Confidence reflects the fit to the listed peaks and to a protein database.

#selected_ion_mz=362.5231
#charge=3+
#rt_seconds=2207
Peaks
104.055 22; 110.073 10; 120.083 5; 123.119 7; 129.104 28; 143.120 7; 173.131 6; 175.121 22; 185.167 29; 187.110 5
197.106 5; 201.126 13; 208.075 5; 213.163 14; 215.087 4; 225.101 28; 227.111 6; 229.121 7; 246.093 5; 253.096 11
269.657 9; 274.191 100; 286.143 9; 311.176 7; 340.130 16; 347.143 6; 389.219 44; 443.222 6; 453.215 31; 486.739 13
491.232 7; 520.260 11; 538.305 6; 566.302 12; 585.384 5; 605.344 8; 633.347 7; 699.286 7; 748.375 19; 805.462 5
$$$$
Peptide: LSHDLMDVR, 99%
Modified residues: none; Theoretical neutral mass: 1084.5335 Da; Explained intensity: 70%; Neutral mass: 1084.547 Da
Ions assigned: [(104.055, "imm M"), (110.073, "imm H"), (173.131, "a2+"), (175.121, "y1+"), (197.106, "int SH-CO"), (201.126, "b2+"), (225.101, "int SH"), (227.111, "b4++"), (229.121, "int DL"), (253.096, "int HD"), (274.191, "y2+"), (340.130, "int SHD"), (389.219, "y3+"), (443.222, "y7++"), (453.215, "b4+"), (486.739, "y8++"), (520.260, "y4+"), (538.305, "a5+"), (566.302, "b5+"), (633.347, "y5+"), (748.375, "y6+")]

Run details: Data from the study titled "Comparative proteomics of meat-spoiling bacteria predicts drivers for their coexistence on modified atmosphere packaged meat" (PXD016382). The protease here was trypsin. Fragmentation by HCD; spectra measured on Q Exactive HF-X.